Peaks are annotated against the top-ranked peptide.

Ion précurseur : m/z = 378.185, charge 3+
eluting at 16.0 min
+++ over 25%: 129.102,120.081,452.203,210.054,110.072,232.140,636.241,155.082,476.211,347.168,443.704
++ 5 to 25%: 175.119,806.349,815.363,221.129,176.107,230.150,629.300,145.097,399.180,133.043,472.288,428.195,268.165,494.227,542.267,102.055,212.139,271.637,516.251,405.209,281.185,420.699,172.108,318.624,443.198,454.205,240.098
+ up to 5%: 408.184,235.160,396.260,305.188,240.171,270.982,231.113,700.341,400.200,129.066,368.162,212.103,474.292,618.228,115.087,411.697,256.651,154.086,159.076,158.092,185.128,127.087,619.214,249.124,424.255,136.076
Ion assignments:
175.119,y1
232.140,y2
347.168,y3
476.211,y4
636.241,y5
318.624,y5^2
806.349,y7
452.203,y8^2
516.251,y9^2
230.150,b2
158.092,y1-NH3
618.228,y5-H2O
619.214,y5-NH3
443.198,y8-H2O^2
212.139,b2-H2O
268.165,internal PGI
396.260,internal KPGI
428.195,internal PGIC(cam)
102.055,E immonium
133.043,C(cam) immonium
Best candidate: TKPGIC(cam)EN(deam)GR (confident, 99%)
Theoretical neutral mass: 1131.5343 Da | Share of listed intensity explained: 38% | Backbone bonds with an ion: 8 of 9 | Residues whose order the peaks leave open: G4-I5

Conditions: Sample species: Homo sapiens. The peptide ions were fragmented by HCD.